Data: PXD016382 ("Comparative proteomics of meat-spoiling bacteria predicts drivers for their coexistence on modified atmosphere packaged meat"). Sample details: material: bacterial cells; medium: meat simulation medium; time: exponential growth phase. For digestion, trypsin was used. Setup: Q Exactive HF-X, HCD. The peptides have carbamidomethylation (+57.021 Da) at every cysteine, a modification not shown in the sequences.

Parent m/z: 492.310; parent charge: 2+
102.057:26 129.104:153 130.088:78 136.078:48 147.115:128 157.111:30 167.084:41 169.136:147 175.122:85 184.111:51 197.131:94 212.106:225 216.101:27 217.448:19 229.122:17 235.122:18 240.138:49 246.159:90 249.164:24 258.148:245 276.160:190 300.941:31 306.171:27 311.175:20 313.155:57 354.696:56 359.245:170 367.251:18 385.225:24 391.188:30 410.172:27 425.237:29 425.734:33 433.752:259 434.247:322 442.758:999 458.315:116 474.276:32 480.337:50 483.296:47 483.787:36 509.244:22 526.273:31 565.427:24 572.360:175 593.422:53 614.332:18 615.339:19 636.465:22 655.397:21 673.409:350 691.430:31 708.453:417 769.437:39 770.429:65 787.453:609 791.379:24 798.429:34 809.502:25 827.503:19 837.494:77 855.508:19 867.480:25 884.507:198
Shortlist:
* RPILIDEK, 0.45
* RPIIIDEK, 0.45
Peak assignments for the first candidate: 708.453 b6; 258.148 y2-H2O; 276.160 y2; 129.104 y1-H2O; 147.115 y1; 130.088 y1-NH3; 837.494 b7; 593.422 b5; 480.337 b4; 483.296 precursor-H2O++; 691.430 b6-NH3; 391.188 y3; 102.057 imm(E); 809.502 a7; 565.427 a5; 827.503 y7; 367.251 b3
Further peaks fit a co-eluting peptide: VPNTNVIAR (2+), giving 175.122 y1; 197.131 b2; 246.159 y2; 311.175 b3; 359.245 y3; 458.315 y4; 526.273 b5; 572.360 y5; 673.409 y6; 787.453 y7; 884.507 y8